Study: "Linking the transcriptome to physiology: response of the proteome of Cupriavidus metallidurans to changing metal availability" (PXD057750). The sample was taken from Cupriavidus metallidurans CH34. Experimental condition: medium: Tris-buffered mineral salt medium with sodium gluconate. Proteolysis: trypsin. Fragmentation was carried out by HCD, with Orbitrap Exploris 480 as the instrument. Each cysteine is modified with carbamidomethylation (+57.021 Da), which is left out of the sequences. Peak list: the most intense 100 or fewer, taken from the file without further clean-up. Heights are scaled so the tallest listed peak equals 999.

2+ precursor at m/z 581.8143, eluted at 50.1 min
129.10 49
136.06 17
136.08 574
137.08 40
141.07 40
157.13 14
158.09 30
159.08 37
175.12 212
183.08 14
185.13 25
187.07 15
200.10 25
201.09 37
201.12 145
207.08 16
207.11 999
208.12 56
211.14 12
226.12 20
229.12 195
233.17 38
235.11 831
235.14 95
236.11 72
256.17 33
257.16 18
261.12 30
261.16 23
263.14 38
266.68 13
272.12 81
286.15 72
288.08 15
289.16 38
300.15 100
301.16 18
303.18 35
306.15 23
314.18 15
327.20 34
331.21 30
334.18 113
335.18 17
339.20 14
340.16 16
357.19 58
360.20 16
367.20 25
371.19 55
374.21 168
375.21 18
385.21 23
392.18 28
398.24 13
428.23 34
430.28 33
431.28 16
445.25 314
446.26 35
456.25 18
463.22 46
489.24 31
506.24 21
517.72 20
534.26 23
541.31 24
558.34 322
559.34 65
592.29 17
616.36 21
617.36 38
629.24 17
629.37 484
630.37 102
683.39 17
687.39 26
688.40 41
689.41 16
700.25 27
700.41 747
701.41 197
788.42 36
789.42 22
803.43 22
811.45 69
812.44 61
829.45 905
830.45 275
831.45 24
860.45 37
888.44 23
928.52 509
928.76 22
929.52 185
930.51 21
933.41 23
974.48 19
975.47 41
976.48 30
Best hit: AYVEAALAAQR
Confidence in the match: firm
Competing matches: none found
Modified residues: none
Elemental formula: C51H83N15O16
Precursor mass error: -0.2 ppm
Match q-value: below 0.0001
Organism: Cupriavidus metallidurans
Precursor neutral mass: 1161.614 Da
Residues whose order the peaks leave open: A1-Y2
Ions assigned:
136.08 → imm. Y
137.08 → imm. Y M+1
157.13 → int. AL-CO
158.09 → y_1-NH3
175.12 → y_1
183.08 → int. EA-H2O
185.13 → int. AL
200.10 → int. AQ
201.09 → int. EA
201.12 → int. VE-CO
207.11 → a_2
208.12 → a_2 M+1
229.12 → int. VE
235.11 → b_2
235.14 → int. YV-CO
236.11 → b_2 M+1
256.17 → int. AAL
263.14 → int. YV
272.12 → int. EAA
286.15 → y_2-NH3
300.15 → int. VEA
301.16 → int. VEA M+1
303.18 → y_2
327.20 → int. AALA
334.18 → b_3
335.18 → b_3 M+1
357.19 → y_3-NH3
371.19 → int. VEAA
374.21 → y_3
385.21 → int. EAAL
392.18 → int. YVE
428.23 → y_4-NH3
445.25 → y_4
446.26 → y_4 M+1
456.25 → y_9-NH3++
463.22 → b_4
534.26 → b_5
541.31 → y_5-NH3
558.34 → y_5
559.34 → y_5 M+1
629.37 → y_6
630.37 → y_6 M+1
683.39 → y_7-NH3
700.41 → y_7
701.41 → y_7 M+1
811.45 → y_8-H2O
829.45 → y_8
830.45 → y_8 M+1
860.45 → b_9
928.52 → y_9
929.52 → y_9 M+1